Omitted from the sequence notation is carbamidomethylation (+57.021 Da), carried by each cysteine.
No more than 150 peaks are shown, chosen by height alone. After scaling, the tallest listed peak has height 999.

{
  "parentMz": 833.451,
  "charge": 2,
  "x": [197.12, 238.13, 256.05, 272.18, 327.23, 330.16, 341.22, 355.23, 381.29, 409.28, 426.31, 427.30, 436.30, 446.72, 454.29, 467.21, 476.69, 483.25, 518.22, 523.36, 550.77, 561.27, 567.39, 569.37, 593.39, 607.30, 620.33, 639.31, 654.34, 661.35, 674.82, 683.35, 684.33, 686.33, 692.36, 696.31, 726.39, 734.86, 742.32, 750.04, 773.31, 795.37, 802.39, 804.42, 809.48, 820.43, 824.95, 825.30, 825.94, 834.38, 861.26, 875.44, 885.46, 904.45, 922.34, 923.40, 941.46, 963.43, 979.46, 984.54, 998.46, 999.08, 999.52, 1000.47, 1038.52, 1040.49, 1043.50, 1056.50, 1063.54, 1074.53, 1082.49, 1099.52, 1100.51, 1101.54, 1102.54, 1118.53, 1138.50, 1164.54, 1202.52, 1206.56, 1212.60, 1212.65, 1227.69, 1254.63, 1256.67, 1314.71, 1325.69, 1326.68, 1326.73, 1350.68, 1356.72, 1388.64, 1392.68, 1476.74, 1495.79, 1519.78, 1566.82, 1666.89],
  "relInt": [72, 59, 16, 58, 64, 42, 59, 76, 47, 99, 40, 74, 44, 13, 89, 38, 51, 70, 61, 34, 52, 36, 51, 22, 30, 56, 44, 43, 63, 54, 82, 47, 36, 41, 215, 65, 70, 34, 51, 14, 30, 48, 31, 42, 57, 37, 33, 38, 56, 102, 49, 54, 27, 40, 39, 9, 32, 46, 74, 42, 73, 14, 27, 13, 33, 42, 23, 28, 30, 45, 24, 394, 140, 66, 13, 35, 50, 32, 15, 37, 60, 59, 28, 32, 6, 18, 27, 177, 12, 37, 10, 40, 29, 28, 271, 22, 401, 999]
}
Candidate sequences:
1. VALGLITCRPSSTYK	confident
Explained intensity: 27%
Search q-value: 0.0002
Measured neutral mass: 1664.887 Da
Explained peaks: y14+ = 1566.82, y9+ = 1099.52, y13+ = 1495.79, b5+ = 454.29, y8+ = 998.46, y11-H2O++ = 654.34, y10+ = 1212.60, b4+ = 341.22, b6+ = 567.39, y12-NH3++ = 683.35, b5-H2O+ = 436.30, a5+ = 426.31, y7-H2O+ = 820.43, precursor-NH3++ = 824.95, y11+ = 1325.69, y9-NH3+ = 1082.49, b14+ = 1519.78, b13+ = 1356.72

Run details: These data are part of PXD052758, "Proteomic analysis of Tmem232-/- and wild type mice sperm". Material from Mus musculus was analysed. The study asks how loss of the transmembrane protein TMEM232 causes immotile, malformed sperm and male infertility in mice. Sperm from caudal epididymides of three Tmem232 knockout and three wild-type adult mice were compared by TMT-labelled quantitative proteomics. Experimental condition: material: sperm from caudal epididymis; time: 8 weeks old; multiplexed genotypes: Tmem232 knockout and wild type. Enzyme: trypsin. Instrument | timsTOF Pro. Processing: isotope clusters collapsed and converted to charge 1; other peaks left as measured.